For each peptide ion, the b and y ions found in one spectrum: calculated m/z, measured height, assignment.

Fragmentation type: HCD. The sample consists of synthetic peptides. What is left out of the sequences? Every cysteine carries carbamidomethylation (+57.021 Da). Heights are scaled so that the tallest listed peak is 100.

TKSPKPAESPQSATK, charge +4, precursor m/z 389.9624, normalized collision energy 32
147.113 46 y1
230.150 100 b2
248.160 59 y2
316.174 10 y6^2
317.182 22 b3
319.198 22 y3
355.713 9 b7^2
406.230 81 y4
420.235 11 b8^2
463.751 9 b9^2
926.494 9 b9

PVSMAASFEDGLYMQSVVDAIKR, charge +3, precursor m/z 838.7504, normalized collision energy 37
175.119 60 y1
197.128 45 b2
244.171 3 y4^2
284.160 48 b3
303.214 16 y2
415.201 13 b4
416.298 10 y3
444.269 3 y8^2
486.238 22 b5
487.335 87 y4
557.275 18 b6
602.362 35 y5
644.307 10 b7
655.350 5 y11^2
701.430 55 y6
791.376 6 b8
800.499 34 y7
887.531 100 y8
920.418 7 b9
1015.589 58 y9
1092.467 17 b11
1146.630 65 y10
1205.551 6 b12
1309.693 46 y11
1479.799 14 y13
1594.826 13 y14
1723.868 6 y15

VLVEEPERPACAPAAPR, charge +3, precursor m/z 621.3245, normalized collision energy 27
213.160 41 b2
256.153 3 y5^2
312.228 7 b3
441.271 4 b4
455.732 1 y9^2
511.299 6 y5
533.782 2 y10^2
570.313 1 b5
646.830 67 y12^2
711.351 34 y13^2
775.873 80 y14^2
825.407 100 y15^2
881.949 7 y16^2
910.456 3 y9

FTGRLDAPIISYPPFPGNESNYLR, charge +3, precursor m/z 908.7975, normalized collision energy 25
175.119 1 y1
429.727 3 b8^2
486.269 3 b9^2
525.254 4 y9^2
542.811 3 b10^2
586.327 4 b11^2
598.788 1 y10^2
647.315 2 y11^2
667.859 1 b12^2
690.357 2 b6
695.841 100 y12^2
716.385 2 b13^2
761.394 2 b7
777.373 3 y13^2
971.531 6 b9
1049.501 9 y9
1084.615 3 b10
1171.647 5 b11
1293.622 11 y11
1334.710 28 b12
1390.675 28 y12
1675.884 1 b15

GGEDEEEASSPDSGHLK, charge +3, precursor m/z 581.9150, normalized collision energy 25
115.050 25 b2
147.113 7 y1
244.093 28 b3
260.197 7 y2
359.120 19 b4
377.198 100 y7^2
420.714 36 y8^2
454.277 4 y4
464.230 21 y9^2
488.162 9 b5
499.749 26 y10^2
541.309 12 y5
564.270 39 y11^2
617.205 5 b6
628.791 37 y12^2
656.336 14 y6
693.313 27 y13^2
746.247 10 b7
750.826 72 y14^2
753.389 76 y7
815.347 17 y15^2
817.285 9 b8
840.421 21 y8
904.317 5 b9
927.453 18 y9
991.349 4 b10
998.490 8 y10

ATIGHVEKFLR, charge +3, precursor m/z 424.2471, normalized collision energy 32
173.092 15 b2
175.119 15 y1
218.139 1 y3^2
282.187 1 y4^2
288.203 6 y2
290.166 2 b6^2
396.242 2 y6^2
435.271 16 y3
464.772 48 y7^2
493.283 100 y8^2
549.825 52 y9^2
563.366 19 y4
579.325 1 b6
600.348 22 y10^2
692.409 48 y5
708.367 1 b7
791.477 53 y6
928.536 3 y7
985.558 12 y8

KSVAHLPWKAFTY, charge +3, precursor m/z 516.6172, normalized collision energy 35
182.081 45 y1
216.134 2 b2
262.153 52 b5^2
283.129 28 y2
318.695 9 b6^2
386.240 19 b4
430.197 1 y3
456.734 58 y7^2
460.261 3 b8^2
513.276 2 y8^2
523.299 100 b5
524.309 22 b9^2
559.827 5 b10^2
581.806 1 y9^2
617.324 2 y10^2
629.329 14 y5
633.361 2 b11^2
636.383 20 b6
666.859 1 y11^2
683.885 1 b12^2
710.375 4 y12^2
815.409 10 y6
912.461 29 y7
919.515 3 b8
1025.546 2 y8

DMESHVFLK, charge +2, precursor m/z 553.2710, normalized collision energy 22
147.113 63 y1
247.075 81 b2
260.197 29 y2
365.716 9 y6^2
376.117 38 b3
407.265 44 y3
430.237 61 y7^2
463.149 9 b4
480.218 2 b8^2
495.758 100 y8^2
506.334 25 y4
600.208 19 b5
643.393 28 y5
699.277 31 b6
730.425 75 y6
846.345 28 b7
859.467 92 y7
959.429 45 b8

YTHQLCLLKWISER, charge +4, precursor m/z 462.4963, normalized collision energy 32
175.119 29 y1
196.100 1 y3^2
252.642 1 y4^2
265.118 1 b2
265.622 4 b4^2
304.162 9 y2
322.164 3 b5^2
345.682 1 y5^2
391.194 79 y3
402.177 17 b3
402.179 17 b6^2
409.730 21 y6^2
466.272 7 y7^2
486.264 1 b11^3
504.278 59 y4
522.814 8 y8^2
528.289 12 y12^3
530.236 19 b4
561.971 12 y13^3
602.829 19 y9^2
643.320 11 b5
659.371 6 y10^2
690.357 100 y5
723.400 10 y11^2
803.350 8 b6
818.452 36 y6
916.435 4 b7
931.536 13 y7
1029.519 6 b8
1044.620 2 y8
1204.651 2 y9

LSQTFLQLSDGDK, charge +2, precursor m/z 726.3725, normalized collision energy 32
147.113 9 y1
201.123 15 b2
262.140 3 y2
319.161 35 y3
329.182 8 b3
430.230 13 b4
434.188 18 y4
521.220 67 y5
577.298 6 b5
634.304 69 y6
762.363 57 y7
875.447 100 y8
1022.515 87 y9
1123.563 85 y10
1251.622 11 y11
1338.654 15 y12

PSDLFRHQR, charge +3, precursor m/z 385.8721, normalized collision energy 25
175.119 9 y1
185.092 2 b2
298.672 1 y4^2
300.119 2 b3
303.178 2 y2
358.690 1 b6^2
372.207 1 y5^2
428.749 18 y6^2
440.236 3 y3
486.262 21 y7^2
491.249 1 b8^2
529.778 100 y8^2

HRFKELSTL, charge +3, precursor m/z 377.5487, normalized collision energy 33
132.102 100 y1
233.150 12 y2
285.169 19 b4^2
294.167 36 b2
320.182 3 y3
349.690 30 b5^2
406.232 28 b6^2
441.236 18 b3
449.748 14 b7^2
500.272 9 b8^2
569.331 20 b4
698.373 31 b5
811.457 5 b6